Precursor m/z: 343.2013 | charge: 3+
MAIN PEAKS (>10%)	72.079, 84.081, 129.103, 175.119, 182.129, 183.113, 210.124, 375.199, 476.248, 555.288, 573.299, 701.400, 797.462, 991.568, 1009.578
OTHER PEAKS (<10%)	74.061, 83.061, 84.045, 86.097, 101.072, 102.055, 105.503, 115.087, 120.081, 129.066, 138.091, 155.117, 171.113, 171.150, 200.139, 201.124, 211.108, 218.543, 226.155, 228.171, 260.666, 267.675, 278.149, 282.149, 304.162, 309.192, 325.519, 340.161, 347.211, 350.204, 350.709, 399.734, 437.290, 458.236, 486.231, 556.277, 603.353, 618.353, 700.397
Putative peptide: QVVKPTAER, probability 99%
Precursor error: -0.1 ppm; Organism: Homo sapiens
Peak annotations: {"imm T": 74.061, "imm E-H2O": 84.045, "imm K-NH3": 84.081, "a1": 101.072, "imm E": 102.055, "y1": 175.119, "a2": 200.139, "b2-H2O": 210.124, "b2-NH3": 211.108, "int KP": 226.155, "int VK": 228.171, "b5-H2O^2": 267.675, "y5-H2O^2": 278.149, "y2": 304.162, "b3-H2O": 309.192, "y3": 375.199, "b4-H2O": 437.290, "y4-H2O": 458.236, "y4": 476.248, "y5-H2O": 555.288, "y5-NH3": 556.277, "y5": 573.299, "y6": 701.400}

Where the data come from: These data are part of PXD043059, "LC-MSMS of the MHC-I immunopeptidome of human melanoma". The biological material was derived from Homo sapiens. Experimental condition: extract: MHC class I immunoprecipitated peptides. Which protease was used? None; the peptides were measured undigested. The mass spectrometer used for acquisition was orbitrap.